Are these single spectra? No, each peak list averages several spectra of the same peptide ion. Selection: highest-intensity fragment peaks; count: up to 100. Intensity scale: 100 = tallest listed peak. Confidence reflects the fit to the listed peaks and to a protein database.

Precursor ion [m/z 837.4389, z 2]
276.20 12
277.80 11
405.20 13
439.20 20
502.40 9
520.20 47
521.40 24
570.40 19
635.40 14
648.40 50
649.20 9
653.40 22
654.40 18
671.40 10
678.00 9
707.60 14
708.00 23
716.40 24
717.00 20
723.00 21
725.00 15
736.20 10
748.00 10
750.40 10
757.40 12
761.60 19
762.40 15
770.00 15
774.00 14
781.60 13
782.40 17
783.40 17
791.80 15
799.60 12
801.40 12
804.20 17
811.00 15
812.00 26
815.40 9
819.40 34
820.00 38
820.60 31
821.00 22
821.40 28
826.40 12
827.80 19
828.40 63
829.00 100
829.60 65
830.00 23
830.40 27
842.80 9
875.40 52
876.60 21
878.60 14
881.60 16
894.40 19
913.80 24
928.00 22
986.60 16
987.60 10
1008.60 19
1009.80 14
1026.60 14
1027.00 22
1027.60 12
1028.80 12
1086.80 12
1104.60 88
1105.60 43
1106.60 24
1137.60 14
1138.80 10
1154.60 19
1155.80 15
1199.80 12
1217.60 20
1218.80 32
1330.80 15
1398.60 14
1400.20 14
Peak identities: y2 = 276.20, y3 = 405.20, b4-H2O = 439.20, y8++ or y4-H2O = 502.40, y4 = 520.20, b5 = 570.40, y5 = 648.40, b6-H2O = 653.40, b6 = 671.40, y6 = 761.60, b7-H2O = 781.60, b7 = 799.60, prec-H2O++ = 828.40, y7 = 875.40, y7 isotope = 876.60, b9-H2O = 1008.60, b9 = 1026.60, y9 = 1104.60, y9 isotope = 1105.60, b10-NH3 = 1137.60, b10 = 1154.60, y10 = 1217.60, y11 = 1330.80, b12 = 1398.60
Best hit: EITLLTQNLQDETR
How sure: very high, 99%
Formula: C70H120N20O27; Monoisotopic mass: 1672.8632 Da; Explained intensity: 36%; Cleavages seen: 10 of 13; Residues the ladder does not order: E1-T3, T13-R14

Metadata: The biological material was derived from Danio rerio. How were the ions fragmented? By CID. The fragment scans are low resolution (about ±0.5 m/z).